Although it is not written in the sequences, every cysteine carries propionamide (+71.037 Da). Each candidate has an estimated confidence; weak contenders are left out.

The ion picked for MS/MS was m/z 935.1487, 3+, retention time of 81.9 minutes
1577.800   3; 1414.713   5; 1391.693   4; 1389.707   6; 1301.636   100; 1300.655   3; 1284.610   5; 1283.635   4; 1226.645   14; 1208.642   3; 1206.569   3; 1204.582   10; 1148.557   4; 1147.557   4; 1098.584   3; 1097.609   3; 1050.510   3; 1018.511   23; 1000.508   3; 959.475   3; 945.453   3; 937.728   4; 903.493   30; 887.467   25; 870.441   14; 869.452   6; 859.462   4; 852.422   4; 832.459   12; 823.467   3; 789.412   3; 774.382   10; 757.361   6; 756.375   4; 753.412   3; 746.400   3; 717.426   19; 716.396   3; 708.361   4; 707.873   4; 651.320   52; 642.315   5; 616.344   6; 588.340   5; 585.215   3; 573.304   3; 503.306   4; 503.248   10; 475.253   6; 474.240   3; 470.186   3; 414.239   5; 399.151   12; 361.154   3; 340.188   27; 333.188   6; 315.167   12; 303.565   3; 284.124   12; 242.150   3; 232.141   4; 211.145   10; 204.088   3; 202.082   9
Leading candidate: SNLVGM(ox)GVIPLEYLPGEN(deam)ADTLGLTGR
Match probability: 0.99
Mods: oxidation on M6 and deamidation on N18
Formula: C122H199N31O42S
Explained intensity: 84%
Bond coverage: 17 of 26
Protein's organism: Bos taurus
Residues the ladder does not order: S1-N2, G5-V8, P10-L11, T21-L24, G26-R27
Peak identities: 202.082: b2; 211.145: internal-IP; 232.141: y2; 284.124: internal-PGE; 315.167: b3; 333.188: y3; 340.188: internal-PLE; 361.154: internal-VGM(ox)G; 399.151: internal-PGEN(deam); 414.239: b4; 470.186: internal-PGEN(deam)A; 503.248: internal-PLEY; 585.215: internal-PGEN(deam)AD; 642.315: y13-H2O²⁺; 651.320: y13²⁺; 717.426: y7; 756.375: b8-H2O; 757.361: b8-NH3; 774.382: b8; 823.467: b9-CH4SO; 832.459: y8; 869.452: b9-H2O; 870.441: b9-NH3; 887.467: b9; 903.493: y9; 1000.508: y10-H2O; 1018.511: y10; 1097.609: b11; 1147.557: y11; 1148.557: y11 isotope; 1204.582: y12; 1208.642: b12-H2O; 1226.645: b12; 1283.635: y13-H2O; 1284.610: y13-NH3; 1301.636: y13; 1389.707: b13; 1414.713: y14; 1577.800: y15

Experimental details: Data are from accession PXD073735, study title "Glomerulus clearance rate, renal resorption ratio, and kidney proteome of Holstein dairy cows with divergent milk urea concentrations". Organism of origin: Bos taurus. The sample: strain: German Holstein; material: kidney cortex and medulla; medium: total mixed ration, 15% crude protein. The digesting enzyme was trypsin. Instrument for these spectra: Q Exactive HF.